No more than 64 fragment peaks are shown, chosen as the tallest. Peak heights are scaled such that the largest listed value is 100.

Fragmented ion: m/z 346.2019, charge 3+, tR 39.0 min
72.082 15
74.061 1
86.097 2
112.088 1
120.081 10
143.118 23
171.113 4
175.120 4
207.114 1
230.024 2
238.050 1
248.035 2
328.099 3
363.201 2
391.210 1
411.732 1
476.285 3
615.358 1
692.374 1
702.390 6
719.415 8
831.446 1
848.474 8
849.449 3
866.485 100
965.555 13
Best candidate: AVFSRISTR
How sure: 0.99
Formula: C45H77N15O13; Matched intensity: 93%; Bond coverage: 6 of 8; Organism: Homo sapiens
Peak identities: y1 = 175.120 | y3 = 363.201 | y4 = 476.285 | y6 = 719.415 | y7 = 866.485 | y8 = 965.555 | b2 = 171.113 | y5-NH3 = 615.358 | y6-NH3 = 702.390 | y7-H2O = 848.474 | a2 = 143.118 | internal FSR = 391.210 | immonium V = 72.082 | immonium T = 74.061 | immonium L/I = 86.097 | immonium R-NH3 = 112.088 | immonium F = 120.081

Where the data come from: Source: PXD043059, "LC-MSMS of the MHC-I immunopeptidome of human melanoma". The sample derives from Homo sapiens. The study maps the MHC class I immunopeptidome of human melanoma to identify tumor antigens for immunotherapy. HLA class I-bound peptides were immunopurified and sequenced by LC-MS/MS, and the peptides were identified against sample-specific databases built from RNA-sequencing. The deposited runs come from several melanoma samples (cell lines or tumor tissues), each injected once or twice, with no treatment groups. Conditions of this sample: extract: MHC class I immunoprecipitated peptides. The analysis was done without digesting the sample with a protease. The measurements were made on orbitrap.